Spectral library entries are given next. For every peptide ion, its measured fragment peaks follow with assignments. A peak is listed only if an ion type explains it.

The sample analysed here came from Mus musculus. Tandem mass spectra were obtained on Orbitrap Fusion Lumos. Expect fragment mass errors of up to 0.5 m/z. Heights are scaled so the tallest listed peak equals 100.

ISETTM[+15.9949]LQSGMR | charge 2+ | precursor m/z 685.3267
Mz=173.10, height=45, ann=a2
Mz=175.12, height=100, ann=y1
Mz=183.09, height=61, ann=b2-H2O
Mz=450.16, height=47, ann=y4
Mz=578.20, height=56, ann=y5
Confidence in the match: very high

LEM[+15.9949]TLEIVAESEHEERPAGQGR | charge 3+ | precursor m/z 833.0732
Mz=175.08, height=17, ann=y1
Mz=243.15, height=28, ann=b2
Mz=390.17, height=18, ann=b3
Mz=473.20, height=16, ann=b4-H2O or b8++
Mz=491.18, height=19, ann=b4
Mz=551.57, height=16, ann=y15+++
Mz=568.99, height=24, ann=y10++
Mz=585.38, height=19, ann=y6
Mz=677.16, height=29, ann=y12++
Mz=741.30, height=23, ann=y7 or y13++
Mz=776.54, height=41, ann=y14++
Mz=814.72, height=16, ann=b14++
Mz=826.70, height=57, ann=y15++
Mz=883.28, height=85, ann=y16++
Mz=947.41, height=100, ann=y17++
Mz=1004.48, height=45, ann=y18++
Mz=1054.72, height=36, ann=y19++
Confidence in the match: very high

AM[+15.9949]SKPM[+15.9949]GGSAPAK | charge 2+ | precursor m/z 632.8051
Mz=129.18, height=100, ann=y1-H2O
Mz=147.07, height=39, ann=y1
Mz=218.23, height=15, ann=y2
Mz=219.11, height=31, ann=b2
Mz=306.18, height=19, ann=b3
Mz=315.25, height=77, ann=y3
Mz=386.24, height=16, ann=y4
Mz=416.37, height=36, ann=y9++
Mz=480.48, height=12, ann=y10++
Mz=587.37, height=14, ann=y7
Mz=831.48, height=84, ann=y9
Mz=832.35, height=25, ann=y9 iso1
Mz=950.36, height=11, ann=b10
Mz=1046.45, height=14, ann=y11
Confidence in the match: very high